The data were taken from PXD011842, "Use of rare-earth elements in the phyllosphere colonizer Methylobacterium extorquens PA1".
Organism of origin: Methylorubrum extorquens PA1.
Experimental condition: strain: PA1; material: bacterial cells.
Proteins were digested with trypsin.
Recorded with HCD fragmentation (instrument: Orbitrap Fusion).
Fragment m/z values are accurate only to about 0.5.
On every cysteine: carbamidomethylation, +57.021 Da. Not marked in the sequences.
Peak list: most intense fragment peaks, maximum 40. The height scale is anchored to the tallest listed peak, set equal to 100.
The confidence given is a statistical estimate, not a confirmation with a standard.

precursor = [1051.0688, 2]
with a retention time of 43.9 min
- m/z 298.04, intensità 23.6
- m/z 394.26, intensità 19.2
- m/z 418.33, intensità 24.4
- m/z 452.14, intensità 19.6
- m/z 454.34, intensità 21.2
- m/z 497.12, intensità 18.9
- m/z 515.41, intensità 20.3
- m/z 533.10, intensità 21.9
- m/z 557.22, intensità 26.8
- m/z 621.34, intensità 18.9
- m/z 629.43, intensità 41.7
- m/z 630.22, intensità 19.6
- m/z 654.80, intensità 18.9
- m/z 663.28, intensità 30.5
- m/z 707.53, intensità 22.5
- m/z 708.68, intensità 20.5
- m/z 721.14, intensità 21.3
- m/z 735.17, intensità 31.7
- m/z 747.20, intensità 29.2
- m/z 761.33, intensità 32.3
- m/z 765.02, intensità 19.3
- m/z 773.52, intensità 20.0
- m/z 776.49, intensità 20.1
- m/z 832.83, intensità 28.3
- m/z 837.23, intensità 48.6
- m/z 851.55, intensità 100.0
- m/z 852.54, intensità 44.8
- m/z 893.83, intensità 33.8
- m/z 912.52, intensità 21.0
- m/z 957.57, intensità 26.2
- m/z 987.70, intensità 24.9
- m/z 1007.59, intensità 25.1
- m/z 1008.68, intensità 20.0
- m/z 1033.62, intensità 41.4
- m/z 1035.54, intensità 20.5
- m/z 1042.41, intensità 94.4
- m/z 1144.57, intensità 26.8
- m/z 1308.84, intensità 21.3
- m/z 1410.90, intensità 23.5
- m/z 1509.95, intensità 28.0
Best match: TTLLYVEHANGQIKDGTLK
Confidence in the match: 90%
PTMs: none; Elemental formula: C93H153N25O30; Calculated monoisotopic mass: 2100.1215 Da; Precursor mass error: +0.7 ppm; Explained intensity: 32%; Bond coverage: 8 of 18; Stretches of unproven order: T1-L3, E7-H8, A9-I13, G16-K19
Peak labels: 1042.41: precursor-H2O²⁺, 837.23: y15²⁺, 893.83: y16²⁺, 1509.95: y14, 1144.57: y11, 957.57: b8, 418.33: y4, 298.04: b3-H2O, 1410.90: y13, 533.10: y5, 721.14: b13²⁺